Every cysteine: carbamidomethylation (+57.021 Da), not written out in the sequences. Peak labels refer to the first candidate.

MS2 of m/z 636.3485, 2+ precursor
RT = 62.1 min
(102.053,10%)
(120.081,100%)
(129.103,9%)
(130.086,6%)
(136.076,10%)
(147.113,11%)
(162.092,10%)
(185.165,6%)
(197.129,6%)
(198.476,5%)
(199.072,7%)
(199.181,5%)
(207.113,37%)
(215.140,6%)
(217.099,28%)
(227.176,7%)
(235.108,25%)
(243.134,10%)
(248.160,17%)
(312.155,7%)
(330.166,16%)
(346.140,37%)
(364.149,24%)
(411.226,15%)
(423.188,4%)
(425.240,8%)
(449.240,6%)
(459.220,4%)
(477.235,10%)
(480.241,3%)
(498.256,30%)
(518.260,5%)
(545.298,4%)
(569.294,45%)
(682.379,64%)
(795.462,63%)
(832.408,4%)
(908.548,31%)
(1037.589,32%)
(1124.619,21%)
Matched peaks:
y1 +K 147.113
y2 +T 248.160
y3 +Y 411.226
y4 +S 498.256
y5 +A 569.294
y6 +L 682.379
y7 +L 795.462
y8 +L 908.548
y9 +E 1037.589
y10 +S 1124.619
b2 +FS 235.108
b3 +E 364.149
b4 +L 477.235
y1-H2O 129.103
y1-NH3 130.086
y4-H2O 480.241
b2-H2O 217.099
b3-H2O 346.140
b4-H2O 459.220
a2 207.113
a4 449.240
int. LL-CO 199.181
int. EL-CO 215.140
int. LL 227.176
int. EL 243.134
int. SEL-H2O 312.155
int. SEL 330.166
int. ASYT 423.188
imm. F 120.081
imm. Y 136.076
Suggested sequence: FSELLLASYTK
Conf.: 99%
Modifications: none | Theoretical neutral mass: 1270.6809 Da | Error: +1.2 ppm | Share of listed intensity explained: 91% | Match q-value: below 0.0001 | Order not fixed by the main ion series: none

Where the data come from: The sample was taken from Sordaria macrospora. The protein sample was treated with trypsin for digestion.